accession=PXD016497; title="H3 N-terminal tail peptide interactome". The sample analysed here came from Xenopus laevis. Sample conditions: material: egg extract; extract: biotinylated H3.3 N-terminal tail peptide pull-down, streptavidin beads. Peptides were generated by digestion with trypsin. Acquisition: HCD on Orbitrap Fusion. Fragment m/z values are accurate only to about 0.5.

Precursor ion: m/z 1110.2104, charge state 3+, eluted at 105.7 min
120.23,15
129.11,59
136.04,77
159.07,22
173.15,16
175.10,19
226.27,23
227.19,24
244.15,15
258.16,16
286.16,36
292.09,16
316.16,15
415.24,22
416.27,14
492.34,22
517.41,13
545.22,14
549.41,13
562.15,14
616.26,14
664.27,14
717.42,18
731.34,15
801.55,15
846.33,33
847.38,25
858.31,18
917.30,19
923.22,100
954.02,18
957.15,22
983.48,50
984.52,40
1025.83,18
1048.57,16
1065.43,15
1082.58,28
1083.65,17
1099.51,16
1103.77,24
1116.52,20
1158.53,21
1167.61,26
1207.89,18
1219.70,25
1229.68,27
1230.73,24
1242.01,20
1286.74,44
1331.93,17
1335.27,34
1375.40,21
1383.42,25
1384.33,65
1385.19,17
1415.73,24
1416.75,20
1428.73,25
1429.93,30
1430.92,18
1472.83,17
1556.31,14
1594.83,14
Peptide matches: {"VWEFPPHTTEATCN(deam)LWSVFVHETVVGVSR": "tentative", "VWEFPPHTTEATCNLWSVFVHETVVGVSR with an M+1 precursor": "doubtful"}
Either deamidation, or the instrument picked a heavier isotope.
Fragment assignments under the best match: 175.10 -> y1 +R, 517.41 -> y5, 616.26 -> y6 +V, 717.42 -> y7 +T, 846.33 -> y8 +E, 983.48 -> y9 +H, 492.34 -> y9^2, 1082.58 -> y10 +V, 1229.68 -> y11 +F, 1415.73 -> y13 +SV, 801.55 -> y14^2 +W, 1384.33 -> y25^2, 923.22 -> y25^3, 286.16 -> b2 +VW, 415.24 -> b3 +E, 562.15 -> b4 +F, 1242.01 -> b21^2, 244.15 -> y2-H2O, 258.16 -> a2, 858.31 -> y15^2 or y23^3, 159.07 -> W immonium, 984.52 -> y9 iso1, 1083.65 -> y10 iso1, 1230.73 -> y11 iso1, 1416.75 -> y13 iso1